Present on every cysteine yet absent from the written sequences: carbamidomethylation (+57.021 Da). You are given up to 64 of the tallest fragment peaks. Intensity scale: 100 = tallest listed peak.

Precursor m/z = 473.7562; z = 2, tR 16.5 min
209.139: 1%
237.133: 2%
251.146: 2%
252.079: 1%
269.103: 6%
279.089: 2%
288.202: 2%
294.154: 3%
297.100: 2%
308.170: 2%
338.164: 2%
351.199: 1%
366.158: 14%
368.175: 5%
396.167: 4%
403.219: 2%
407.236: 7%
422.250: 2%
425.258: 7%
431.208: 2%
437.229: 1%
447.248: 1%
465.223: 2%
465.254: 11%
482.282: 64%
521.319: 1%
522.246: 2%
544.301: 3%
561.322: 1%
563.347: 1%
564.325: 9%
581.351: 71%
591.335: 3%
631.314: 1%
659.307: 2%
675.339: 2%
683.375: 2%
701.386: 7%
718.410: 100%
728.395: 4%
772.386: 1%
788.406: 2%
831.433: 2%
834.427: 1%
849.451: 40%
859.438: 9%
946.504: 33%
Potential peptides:
- PMHVGHLR (0.99)
Modified residues: none | Calculated monoisotopic mass: 945.4967 Da | Matched intensity: 89% | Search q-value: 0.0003 | Taxon: Caulobacter vibrioides | Precursor neutral mass: 945.498 Da | Order not fixed by the main ion series: none
Fragment assignments: {"int HV-CO": 209.139, "int HV": 237.133, "int MH": 269.103, "y2": 288.202, "int HVG": 294.154, "int GHL": 308.170, "a3": 338.164, "y6-NH3 2+": 351.199, "b3": 366.158, "int MHV": 368.175, "int VGHL": 407.236, "y3": 425.258, "a4": 437.229, "b4": 465.223, "y4-NH3": 465.254, "y4": 482.282, "b5": 522.246, "y5-NH3": 564.325, "y5": 581.351, "a6": 631.314, "b6": 659.307, "y6-NH3": 701.386, "y6": 718.410, "b7": 772.386, "y7": 849.451, "p": 946.504}

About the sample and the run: Organism of origin: Caulobacter vibrioides NA1000. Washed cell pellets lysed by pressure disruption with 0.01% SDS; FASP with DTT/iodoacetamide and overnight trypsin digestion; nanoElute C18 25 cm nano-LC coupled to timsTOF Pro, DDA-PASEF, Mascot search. Recorded for this sample: strain: NA1000; material: whole cells. enzyme=trypsin. Spectra were acquired on timsTOF Pro.